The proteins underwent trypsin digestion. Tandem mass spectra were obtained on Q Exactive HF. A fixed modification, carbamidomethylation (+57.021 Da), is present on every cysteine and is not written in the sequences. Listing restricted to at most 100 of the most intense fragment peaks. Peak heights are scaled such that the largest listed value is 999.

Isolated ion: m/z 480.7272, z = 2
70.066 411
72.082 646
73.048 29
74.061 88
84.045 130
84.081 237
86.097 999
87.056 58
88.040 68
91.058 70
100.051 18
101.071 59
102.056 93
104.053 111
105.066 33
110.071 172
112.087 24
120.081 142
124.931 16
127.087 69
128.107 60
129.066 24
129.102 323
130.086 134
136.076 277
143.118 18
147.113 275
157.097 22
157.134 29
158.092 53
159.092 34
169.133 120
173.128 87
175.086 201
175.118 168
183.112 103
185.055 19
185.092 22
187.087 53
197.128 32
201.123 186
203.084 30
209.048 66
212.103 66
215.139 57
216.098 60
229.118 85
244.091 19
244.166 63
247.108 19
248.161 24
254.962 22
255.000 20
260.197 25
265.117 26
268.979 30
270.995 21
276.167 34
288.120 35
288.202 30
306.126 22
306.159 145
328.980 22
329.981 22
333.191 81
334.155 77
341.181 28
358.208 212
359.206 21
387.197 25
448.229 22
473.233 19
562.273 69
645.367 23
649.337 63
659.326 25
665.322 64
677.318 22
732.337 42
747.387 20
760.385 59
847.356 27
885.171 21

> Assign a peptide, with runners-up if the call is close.
LDMQDPNK
Conf.: very strong, 98%

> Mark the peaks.
P immonium at 70.066 | Q-NH3 immonium at 84.045 | K-NH3 immonium at 84.081 | L/I immonium at 86.097 | N immonium at 87.056 | D immonium at 88.040 | Q immonium at 101.071 | M immonium at 104.053 | y1-H2O+ at 129.102 | y1-NH3+ at 130.086 | y1+ at 147.113 | a2+ at 201.123 | b2+ at 229.118 | y3-NH3+ at 341.181 | y3+ at 358.208 | y4+ at 473.233 | y6+ at 732.337 | y7+ at 847.356